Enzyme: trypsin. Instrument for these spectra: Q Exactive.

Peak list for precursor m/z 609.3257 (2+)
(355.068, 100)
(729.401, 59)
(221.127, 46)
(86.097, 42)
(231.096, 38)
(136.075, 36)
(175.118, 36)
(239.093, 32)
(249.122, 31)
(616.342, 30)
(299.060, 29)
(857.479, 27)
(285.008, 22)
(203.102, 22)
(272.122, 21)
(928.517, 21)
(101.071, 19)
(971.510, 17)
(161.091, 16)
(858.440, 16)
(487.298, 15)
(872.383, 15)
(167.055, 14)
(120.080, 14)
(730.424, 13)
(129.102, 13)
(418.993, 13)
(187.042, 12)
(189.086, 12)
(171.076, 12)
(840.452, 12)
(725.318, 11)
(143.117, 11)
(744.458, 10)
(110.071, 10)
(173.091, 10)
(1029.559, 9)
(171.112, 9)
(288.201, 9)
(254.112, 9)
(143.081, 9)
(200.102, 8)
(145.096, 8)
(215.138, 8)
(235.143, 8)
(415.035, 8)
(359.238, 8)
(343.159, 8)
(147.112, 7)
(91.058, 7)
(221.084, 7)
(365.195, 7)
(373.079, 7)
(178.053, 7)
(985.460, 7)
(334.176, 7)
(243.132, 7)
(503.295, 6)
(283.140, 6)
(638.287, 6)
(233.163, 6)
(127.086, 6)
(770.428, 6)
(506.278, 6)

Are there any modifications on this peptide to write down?
No modifications to list.

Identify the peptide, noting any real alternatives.
TSTAQLEQALR
Match probability: 99%
Also possible: n/a

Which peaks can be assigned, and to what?
175.118 (y1) | 288.201 (y2) | 359.238 (y3) | 487.298 (y4) | 616.342 (y5) | 857.479 (y7) | 928.517 (y8) | 1029.559 (y9) | 189.086 (b2) | 840.452 (y7-NH3) | 506.278 (y9-H2O^2+) | 171.076 (b2-H2O) | 272.122 (b3-H2O) | 343.159 (b4-H2O) | 161.091 (a2) | 86.097 (immonium L/I) | 101.071 (immonium Q)